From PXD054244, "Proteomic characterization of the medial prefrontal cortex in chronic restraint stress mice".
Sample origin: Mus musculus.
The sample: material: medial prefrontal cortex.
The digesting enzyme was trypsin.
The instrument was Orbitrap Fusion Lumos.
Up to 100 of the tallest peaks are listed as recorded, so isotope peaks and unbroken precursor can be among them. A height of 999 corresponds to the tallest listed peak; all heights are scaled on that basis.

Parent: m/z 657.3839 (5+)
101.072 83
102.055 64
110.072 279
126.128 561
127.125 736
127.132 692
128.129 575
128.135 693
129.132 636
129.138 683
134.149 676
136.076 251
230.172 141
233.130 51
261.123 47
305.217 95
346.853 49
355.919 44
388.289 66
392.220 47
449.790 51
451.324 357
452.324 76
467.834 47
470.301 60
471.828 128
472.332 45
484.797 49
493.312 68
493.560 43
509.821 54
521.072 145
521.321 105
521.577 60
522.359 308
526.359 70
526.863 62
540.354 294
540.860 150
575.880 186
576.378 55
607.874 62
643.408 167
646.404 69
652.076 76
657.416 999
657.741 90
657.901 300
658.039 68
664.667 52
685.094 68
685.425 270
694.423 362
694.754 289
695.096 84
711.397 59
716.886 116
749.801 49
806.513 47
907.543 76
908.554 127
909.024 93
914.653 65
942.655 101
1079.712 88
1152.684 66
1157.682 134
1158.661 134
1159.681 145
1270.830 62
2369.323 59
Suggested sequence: [+304.2071]-RAVLVVHPDK[+304.2071]ATGQPYEQYAK[+304.2071] (0.90)
Mods: a TMTpro tag on the N-terminus, a TMTpro tag on K10 and a TMTpro tag on K21 | Elemental formula: C131[13C]21H243N33[15N]6O40 | Matched intensity: 65% | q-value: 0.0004 | Measured neutral mass: 3281.883 Da | Residues whose order the peaks leave open: R1-V6, P8-D9, K10-Q14, P15-Q18
Fragment ions:
101.072,Imm-Q
102.055,Imm-E
110.072,Imm-H
126.128,reporter ion
127.125,reporter ion
127.132,reporter ion
128.129,reporter ion
128.135,reporter ion
129.132,reporter ion
129.138,reporter ion
134.149,reporter ion
136.076,Imm-Y
305.217,cleaved tag
451.324,y1
452.324,y1 iso1
471.828,b6^2
472.332,b6^2 iso1
522.359,y2
540.354,b7^2
540.860,b7^2 iso1
646.404,b9^2
685.425,y3
694.423,b14^3
694.754,b14^3 iso1
914.653,a6
942.655,b6
1079.712,b7